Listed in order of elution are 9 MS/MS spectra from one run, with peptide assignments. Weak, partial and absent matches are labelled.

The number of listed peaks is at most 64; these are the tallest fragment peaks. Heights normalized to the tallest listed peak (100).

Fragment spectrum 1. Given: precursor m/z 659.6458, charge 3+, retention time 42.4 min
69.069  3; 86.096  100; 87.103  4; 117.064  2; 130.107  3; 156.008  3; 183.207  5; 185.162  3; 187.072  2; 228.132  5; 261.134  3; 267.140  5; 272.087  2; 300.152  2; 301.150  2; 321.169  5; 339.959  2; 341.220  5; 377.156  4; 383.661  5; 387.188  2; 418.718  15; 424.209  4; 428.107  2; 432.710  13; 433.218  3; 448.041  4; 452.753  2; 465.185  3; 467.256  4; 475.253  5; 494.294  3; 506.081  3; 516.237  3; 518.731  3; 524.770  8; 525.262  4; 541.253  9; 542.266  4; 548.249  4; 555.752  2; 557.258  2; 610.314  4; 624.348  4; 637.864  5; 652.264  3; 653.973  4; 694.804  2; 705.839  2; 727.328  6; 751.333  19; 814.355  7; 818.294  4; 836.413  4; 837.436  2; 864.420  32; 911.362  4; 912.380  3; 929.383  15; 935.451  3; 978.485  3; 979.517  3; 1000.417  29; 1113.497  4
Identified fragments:
imm(L/I)	86.096
b8	864.420
y10	1000.417
b7	751.333
y9	929.383
b8^2+	432.710
y5	541.253
b10^2+	524.770
y8	814.355
y7	727.328
int NI	228.132
y11	1113.497
parent-NH3^3+	653.973
b8-NH3^2+	424.209
y11-H2O^2+	548.249
y9-H2O	911.362
a2	185.162
int IADS	387.188
y11^2+	557.258
int AD	187.072
int IAD	300.152
Putative peptide: LVHDN(deam)GNIIADSGEGYSSK
Confidence: 70%
Competing matches: LVHDNGN(deam)IIADSGEGYSSK, probability 15%
Positional isomers that this scan does not fully resolve.
Species: Haloferax mediterranei

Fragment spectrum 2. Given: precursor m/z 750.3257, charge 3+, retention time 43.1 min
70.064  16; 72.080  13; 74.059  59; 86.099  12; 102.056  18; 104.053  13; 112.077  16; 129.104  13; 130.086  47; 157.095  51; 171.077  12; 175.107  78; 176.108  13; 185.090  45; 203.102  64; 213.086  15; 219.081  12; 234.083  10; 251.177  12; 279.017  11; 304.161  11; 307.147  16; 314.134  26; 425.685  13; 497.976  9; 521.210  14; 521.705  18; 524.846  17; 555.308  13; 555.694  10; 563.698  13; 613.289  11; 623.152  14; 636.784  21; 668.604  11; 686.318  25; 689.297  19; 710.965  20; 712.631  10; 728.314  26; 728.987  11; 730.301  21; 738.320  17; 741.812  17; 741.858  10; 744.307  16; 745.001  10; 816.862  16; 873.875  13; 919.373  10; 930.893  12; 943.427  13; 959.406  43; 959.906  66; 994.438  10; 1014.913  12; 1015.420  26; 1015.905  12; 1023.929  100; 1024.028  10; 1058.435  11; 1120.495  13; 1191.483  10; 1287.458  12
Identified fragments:
y18^2+	1023.929
a2	175.107
y17^2+ M+1	959.906
b2	203.102
a1	74.059
b2-H2O	185.090
y17^2+	959.406
b3-H2O	314.134
y18-NH3^2+	1015.420
y6	728.314
y12^2+	686.318
y11^2+	636.784
imm(E)	102.056
parent-H2O^3+	744.307
imm(P)	70.064
y5^2+	307.147
y9-NH3^2+	521.210
imm(M)	104.053
y15^2+	873.875
imm(V)	72.080
imm(L/I)	86.099
y16^2+	930.893
y18-H2O^2+	1014.913
parent-CH4SO^3+	728.987
y5	613.289
y9	1058.435
y9-CH4SO	994.438
Putative peptide: TTEGNDMEVTLDNTDGM(ox)RPH
Confidence: 90%
Mods: oxidation on M17
Calculated mass: 2247.9372 Da
Cleavages seen: 9 of 19
Species: Haloferax mediterranei
Termini: one end was not made by the enzyme

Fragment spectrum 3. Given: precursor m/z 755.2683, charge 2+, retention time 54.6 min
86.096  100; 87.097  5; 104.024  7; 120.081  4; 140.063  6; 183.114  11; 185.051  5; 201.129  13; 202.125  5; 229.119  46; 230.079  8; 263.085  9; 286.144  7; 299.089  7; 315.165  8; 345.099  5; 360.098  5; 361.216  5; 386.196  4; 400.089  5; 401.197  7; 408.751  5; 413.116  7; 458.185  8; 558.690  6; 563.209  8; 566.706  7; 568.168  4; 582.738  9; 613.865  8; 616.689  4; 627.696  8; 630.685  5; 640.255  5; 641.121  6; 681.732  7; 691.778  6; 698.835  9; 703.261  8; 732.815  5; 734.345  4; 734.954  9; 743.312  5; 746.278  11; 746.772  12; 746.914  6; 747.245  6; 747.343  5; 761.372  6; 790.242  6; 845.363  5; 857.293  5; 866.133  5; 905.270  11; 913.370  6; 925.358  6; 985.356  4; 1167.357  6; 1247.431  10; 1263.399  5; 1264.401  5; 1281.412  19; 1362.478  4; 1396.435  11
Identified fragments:
imm(L/I)	86.096
b2	229.119
y11	1281.412
y7	905.270
y12	1396.435
b11	1247.431
y2	263.085
b5	458.185
b3	286.144
y6	790.242
y9	1167.357
y3-H2O	360.098
y11-NH3	1264.401
y11-H2O	1263.399
b8	857.293
b12	1362.478
b9	985.356
imm(F)	120.081
Putative peptide: IDGGDFDDQFDDE, carrying a sodium ion in place of a proton (+21.982 Da) at an undetermined site
Confidence: 90%
Species: Haloferax mediterranei

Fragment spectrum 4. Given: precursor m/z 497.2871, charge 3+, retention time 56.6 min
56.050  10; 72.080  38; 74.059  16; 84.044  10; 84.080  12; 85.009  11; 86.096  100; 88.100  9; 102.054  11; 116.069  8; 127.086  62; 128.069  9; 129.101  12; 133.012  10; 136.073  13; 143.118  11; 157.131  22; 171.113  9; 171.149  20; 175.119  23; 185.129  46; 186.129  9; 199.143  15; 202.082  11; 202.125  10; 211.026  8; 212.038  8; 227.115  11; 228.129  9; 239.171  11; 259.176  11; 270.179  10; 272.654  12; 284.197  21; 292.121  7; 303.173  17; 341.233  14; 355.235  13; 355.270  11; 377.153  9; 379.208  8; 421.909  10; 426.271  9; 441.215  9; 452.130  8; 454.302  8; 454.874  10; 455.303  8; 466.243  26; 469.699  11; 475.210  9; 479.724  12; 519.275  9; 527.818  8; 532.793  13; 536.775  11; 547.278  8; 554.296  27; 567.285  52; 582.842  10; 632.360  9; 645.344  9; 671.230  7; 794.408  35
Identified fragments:
imm(L/I)	86.096
y4	567.285
b2	185.129
imm(V)	72.080
y7	794.408
y10^2+	554.296
y3	466.243
y1	175.119
a2	157.131
b3	284.197
int VV-CO	171.149
y2	303.173
imm(T)	74.059
int VV	199.143
imm(Y)	136.073
int AV-CO	143.118
int AVV	270.179
imm(Q-NH3)	84.044
int AV	171.113
b5	454.302
Putative peptide: LAVVAAK(carb)GGLTYQR
Confidence: 85%
Mods: carbamylation on K7
Calculated mass: 1488.8413 Da
Cleavages seen: 9 of 13
Species: Haloferax mediterranei

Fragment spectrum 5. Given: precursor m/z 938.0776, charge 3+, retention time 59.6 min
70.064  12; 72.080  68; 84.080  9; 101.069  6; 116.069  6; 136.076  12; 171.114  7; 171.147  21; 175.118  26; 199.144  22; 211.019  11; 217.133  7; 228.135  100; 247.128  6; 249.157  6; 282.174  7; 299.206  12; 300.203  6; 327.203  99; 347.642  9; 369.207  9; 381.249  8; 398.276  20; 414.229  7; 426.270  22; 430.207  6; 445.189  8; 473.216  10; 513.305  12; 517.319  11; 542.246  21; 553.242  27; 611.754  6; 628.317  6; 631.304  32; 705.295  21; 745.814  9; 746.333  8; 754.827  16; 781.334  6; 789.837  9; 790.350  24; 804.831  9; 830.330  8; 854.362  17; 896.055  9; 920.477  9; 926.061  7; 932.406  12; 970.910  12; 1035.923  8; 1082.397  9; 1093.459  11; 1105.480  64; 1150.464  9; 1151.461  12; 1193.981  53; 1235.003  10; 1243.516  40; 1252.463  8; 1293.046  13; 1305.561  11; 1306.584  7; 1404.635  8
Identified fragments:
b3	228.135
b4	327.203
imm(V)	72.080
y9	1105.480
y22^2+	1193.981
y23^2+	1243.516
y5	631.304
y9^2+	553.242
y1	175.118
int VV	199.144
b5	426.270
int VV-CO	171.147
a5	398.276
y24^2+	1293.046
a4	299.206
imm(P)	70.064
b6	513.305
parent-NH3^3+	932.406
y11	1305.561
y23-NH3^2+	1235.003
y21^2+	1150.464
y6	746.333
y12	1404.635
int AV	171.114
a2	101.069
Putative peptide: GAVVVSDDEGGSNAQVAEPFDDPETER, carrying a sodium ion in place of a proton (+21.982 Da) at an undetermined site
Confidence: 40%

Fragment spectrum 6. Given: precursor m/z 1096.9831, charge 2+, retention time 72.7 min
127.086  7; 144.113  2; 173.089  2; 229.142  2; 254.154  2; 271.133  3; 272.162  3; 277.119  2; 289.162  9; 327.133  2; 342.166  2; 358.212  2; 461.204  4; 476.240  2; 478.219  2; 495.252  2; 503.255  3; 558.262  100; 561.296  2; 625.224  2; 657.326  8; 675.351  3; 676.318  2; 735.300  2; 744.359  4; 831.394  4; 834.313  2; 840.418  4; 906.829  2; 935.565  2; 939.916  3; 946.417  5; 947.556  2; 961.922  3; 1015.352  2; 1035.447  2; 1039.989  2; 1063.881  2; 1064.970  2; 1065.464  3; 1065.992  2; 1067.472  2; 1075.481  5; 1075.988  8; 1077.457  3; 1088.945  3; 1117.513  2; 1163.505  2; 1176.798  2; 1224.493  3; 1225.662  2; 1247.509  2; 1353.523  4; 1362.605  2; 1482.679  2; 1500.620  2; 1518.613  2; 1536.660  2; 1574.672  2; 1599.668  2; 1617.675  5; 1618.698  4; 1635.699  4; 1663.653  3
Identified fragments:
y5	558.262
y2	289.162
y6	657.326
b14-H2O	1617.675
y9	946.417
b14-NH3	1618.698
b14	1635.699
b7	840.418
y12	1353.523
y8	831.394
y4	461.204
y7	744.359
y11	1224.493
b3	272.162
y10	1077.457
y14	1663.653
b6-H2O	675.351
int FE	277.119
b13	1536.660
b3-H2O	254.154
y13	1500.620
b13-H2O	1518.613
y14-CH4SO	1599.668
b6-NH3	676.318
Putative peptide: TAVK(carb)SYFEM(ox)MDSSVPGDNR
Confidence: 80%

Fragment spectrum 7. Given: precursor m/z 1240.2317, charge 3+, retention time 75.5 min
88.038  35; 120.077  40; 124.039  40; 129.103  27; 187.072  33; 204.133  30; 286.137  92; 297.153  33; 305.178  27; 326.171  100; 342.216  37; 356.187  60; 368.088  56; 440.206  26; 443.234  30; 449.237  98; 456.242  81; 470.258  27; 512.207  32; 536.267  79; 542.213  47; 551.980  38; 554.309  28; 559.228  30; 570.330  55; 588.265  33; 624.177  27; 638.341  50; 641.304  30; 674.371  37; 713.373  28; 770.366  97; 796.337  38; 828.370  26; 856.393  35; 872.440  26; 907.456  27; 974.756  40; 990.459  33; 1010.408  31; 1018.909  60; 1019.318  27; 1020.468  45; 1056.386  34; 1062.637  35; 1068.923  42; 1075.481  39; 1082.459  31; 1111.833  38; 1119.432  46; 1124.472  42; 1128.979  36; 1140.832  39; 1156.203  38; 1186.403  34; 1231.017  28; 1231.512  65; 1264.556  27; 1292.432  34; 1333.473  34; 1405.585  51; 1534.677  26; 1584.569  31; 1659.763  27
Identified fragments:
int PVE	326.171
y5	449.237
y8	770.366
b3	286.137
b5	456.242
y6	536.267
y24^2+ M+1	1231.512
y20^2+	1018.909
y14	1405.585
imm(D)	88.038
y10	990.459
b2	187.072
y20-NH3^2+	1010.408
y2	204.133
y24^2+	1231.017
y1-H2O	129.103
y3	305.178
Putative peptide: GEVVALTNGSLNTPVEVESDDGQGDNEGYSFSGSTGK isolated at M+2
Confidence: 70%
Competing matches: GEVVALTN(deam)GSLNTPVEVESDDGQGDNEGYSFSGSTGK isolated at M+1, probability 15%
A deamidated peptide is hard to tell from a heavier isotope of the unmodified one.
Species: Haloferax mediterranei

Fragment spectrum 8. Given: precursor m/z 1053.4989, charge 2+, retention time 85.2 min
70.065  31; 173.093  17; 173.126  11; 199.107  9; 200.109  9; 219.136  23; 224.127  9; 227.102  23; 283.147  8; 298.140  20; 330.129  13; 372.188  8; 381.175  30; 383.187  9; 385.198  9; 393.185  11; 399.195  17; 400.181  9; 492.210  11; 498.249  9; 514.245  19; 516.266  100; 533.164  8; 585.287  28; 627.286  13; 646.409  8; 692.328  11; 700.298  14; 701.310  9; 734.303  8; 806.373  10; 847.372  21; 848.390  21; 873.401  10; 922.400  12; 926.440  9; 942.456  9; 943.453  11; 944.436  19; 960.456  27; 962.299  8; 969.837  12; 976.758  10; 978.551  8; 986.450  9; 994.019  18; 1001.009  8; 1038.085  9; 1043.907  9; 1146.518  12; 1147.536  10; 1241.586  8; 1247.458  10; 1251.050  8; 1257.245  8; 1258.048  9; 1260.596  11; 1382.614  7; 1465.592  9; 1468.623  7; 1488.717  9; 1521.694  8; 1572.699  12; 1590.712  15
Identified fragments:
y5	516.266
imm(P)	70.065
b6	585.287
b9	960.456
y2	219.136
int EP	227.102
b8	847.372
int PEA	298.140
b18^2+	944.436
b5	514.245
a2	173.093
b15	1590.712
b7	700.298
y6-H2O	627.286
b3	330.129
b11	1146.518
b15-H2O	1572.699
y9-NH3	943.453
y5-H2O	498.249
b19-NH3^2+	986.450
b9-H2O	942.456
int EP-CO	199.107
y14	1521.694
y12-H2O	1241.586
Putative peptide: EAELAADFLGEGK(carb)SEPEATV
Confidence: 25%

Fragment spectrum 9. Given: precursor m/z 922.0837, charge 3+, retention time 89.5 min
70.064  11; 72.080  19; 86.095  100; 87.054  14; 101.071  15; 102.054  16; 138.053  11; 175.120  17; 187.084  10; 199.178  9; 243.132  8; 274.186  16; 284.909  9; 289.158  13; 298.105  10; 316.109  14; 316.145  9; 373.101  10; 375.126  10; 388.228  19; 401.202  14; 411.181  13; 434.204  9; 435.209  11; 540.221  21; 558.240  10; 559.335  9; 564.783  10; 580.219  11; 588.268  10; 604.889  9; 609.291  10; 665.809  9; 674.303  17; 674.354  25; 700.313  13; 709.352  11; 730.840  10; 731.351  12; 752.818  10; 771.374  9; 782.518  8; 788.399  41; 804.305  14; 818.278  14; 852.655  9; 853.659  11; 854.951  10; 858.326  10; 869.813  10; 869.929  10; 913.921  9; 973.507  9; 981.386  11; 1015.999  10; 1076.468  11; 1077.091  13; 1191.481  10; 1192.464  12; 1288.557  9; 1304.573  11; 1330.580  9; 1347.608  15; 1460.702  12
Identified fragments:
imm(L/I)	86.095
y6	788.399
y5	674.354
b5-H2O	540.221
y3	388.228
imm(V)	72.080
y1	175.120
y11^2+	674.303
y2	274.186
a1	102.054
imm(Q)	101.071
y11	1347.608
b7	804.305
imm(N)	87.054
b3	316.109
b4-H2O	411.181
y12	1460.702
b11	1304.573
b5	558.240
b10	1191.481
y12^2+	730.840
b3-H2O	298.105
y11-NH3	1330.580
y4	559.335
y11-NH3^2+	665.809
y6-NH3	771.374
int EI	243.132
Putative peptide: EGEIEMDMQQILSDEEVNDK(carb)NVR
Confidence: 90%
Mods: carbamylation on K20
Calculated mass: 2763.2327 Da
Cleavages seen: 12 of 22
Species: Haloferax mediterranei

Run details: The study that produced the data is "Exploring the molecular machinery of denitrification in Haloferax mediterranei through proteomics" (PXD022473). The sample under study is from Haloferax mediterranei ATCC 33500. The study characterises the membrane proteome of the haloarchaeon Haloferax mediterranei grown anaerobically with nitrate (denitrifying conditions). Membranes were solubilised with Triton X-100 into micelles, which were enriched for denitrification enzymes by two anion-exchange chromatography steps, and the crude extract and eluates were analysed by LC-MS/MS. Sample conditions: strain: R-4 (ATCC 33500); material: membrane fraction (detergent micelles); genotype: wild type; treatment: anaerobic with 50 mM nitrate (denitrifying); time: 6 days anaerobic incubation; medium: 20% salt water with 0.5% yeast extract; extract: Triton X-100 solubilised membrane proteins; method: reversed-phase peptide LC, positive ESI QTOF, Auto MS/MS. The peptides result from digestion with trypsin. Fragmentation technique: CID.